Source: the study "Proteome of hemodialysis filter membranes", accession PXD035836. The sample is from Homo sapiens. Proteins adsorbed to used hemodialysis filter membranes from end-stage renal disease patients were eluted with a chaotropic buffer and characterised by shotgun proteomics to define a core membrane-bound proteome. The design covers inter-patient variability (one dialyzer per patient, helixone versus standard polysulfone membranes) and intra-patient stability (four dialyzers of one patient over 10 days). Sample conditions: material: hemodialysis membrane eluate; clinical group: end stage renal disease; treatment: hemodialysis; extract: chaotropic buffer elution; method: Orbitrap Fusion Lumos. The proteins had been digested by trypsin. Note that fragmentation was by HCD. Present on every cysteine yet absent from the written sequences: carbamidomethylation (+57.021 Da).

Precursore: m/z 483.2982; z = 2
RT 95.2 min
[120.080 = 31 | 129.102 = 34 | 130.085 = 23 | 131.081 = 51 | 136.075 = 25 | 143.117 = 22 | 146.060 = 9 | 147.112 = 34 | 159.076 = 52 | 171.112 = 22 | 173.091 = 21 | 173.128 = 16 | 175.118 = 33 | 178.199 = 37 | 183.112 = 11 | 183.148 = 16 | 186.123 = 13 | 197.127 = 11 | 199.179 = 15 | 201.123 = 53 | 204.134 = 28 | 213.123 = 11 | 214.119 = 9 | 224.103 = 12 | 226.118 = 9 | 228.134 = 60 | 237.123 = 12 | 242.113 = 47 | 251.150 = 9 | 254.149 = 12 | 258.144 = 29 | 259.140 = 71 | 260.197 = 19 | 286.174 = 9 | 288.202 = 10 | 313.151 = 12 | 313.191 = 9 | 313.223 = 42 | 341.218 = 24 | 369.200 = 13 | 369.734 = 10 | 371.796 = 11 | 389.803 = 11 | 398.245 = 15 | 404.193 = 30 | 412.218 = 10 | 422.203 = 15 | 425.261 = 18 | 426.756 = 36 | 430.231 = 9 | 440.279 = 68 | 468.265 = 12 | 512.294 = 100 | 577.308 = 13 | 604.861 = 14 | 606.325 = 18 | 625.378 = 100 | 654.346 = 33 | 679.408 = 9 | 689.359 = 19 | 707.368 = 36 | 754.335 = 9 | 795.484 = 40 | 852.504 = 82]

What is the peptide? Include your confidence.
LGGLLSHLR (very strong)

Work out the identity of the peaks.
y5 625.378
y4 512.294
y8 852.504
b3 228.134
a4 313.223
y7 795.484
y8^2 426.756
y1 175.118
b4 341.218
b2 171.112
a2 143.117
y3 425.261
y7^2 398.245
y2 288.202
y6^2 369.734
y5^2 313.191

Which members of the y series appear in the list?
y1, y2, y3, y4, y5, y6, y7 and y8.

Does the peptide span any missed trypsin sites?
No, none.